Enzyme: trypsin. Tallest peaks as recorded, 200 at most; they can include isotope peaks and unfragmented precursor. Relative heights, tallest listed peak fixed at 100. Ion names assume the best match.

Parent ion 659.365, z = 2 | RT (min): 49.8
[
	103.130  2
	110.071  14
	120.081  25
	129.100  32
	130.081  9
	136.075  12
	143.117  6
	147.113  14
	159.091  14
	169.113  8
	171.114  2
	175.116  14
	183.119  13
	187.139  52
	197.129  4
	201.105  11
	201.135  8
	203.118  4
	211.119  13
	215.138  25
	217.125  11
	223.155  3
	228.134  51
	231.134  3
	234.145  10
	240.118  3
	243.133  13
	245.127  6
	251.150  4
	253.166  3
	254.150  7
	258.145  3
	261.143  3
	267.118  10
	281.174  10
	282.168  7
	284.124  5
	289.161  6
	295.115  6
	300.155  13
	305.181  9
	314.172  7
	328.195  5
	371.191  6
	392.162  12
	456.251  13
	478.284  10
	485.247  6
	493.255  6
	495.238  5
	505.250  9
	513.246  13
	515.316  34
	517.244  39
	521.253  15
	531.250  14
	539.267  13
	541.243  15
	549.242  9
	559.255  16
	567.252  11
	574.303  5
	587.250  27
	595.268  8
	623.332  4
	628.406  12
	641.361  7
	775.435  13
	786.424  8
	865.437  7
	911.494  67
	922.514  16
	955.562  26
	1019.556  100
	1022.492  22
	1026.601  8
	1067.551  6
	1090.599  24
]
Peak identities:
147.113	y1 +K
234.145	y2 +S
305.181	y3 +A
515.316	y5 +PI
628.406	y6 +L
775.435	y7 +M(ox)
922.514	y8 +F
1019.556	y9 +P
1090.599	y10 +A
228.134	b2 +IN
955.562	y9-CH4SO
1026.601	y10-CH4SO
1067.551	b10-NH3
392.162	internal-PFM(ox)
505.250	internal-PFM(ox)L
120.081	immonium F
ID: INAPFM(ox)LPIASK (very high, 99%)
PTMs: oxidation on M6; Calculated monoisotopic mass: 1316.7162 Da; Explained intensity: 34%; Backbone bonds with an ion: 9 of 11; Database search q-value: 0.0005; Neutral mass: 1316.715 Da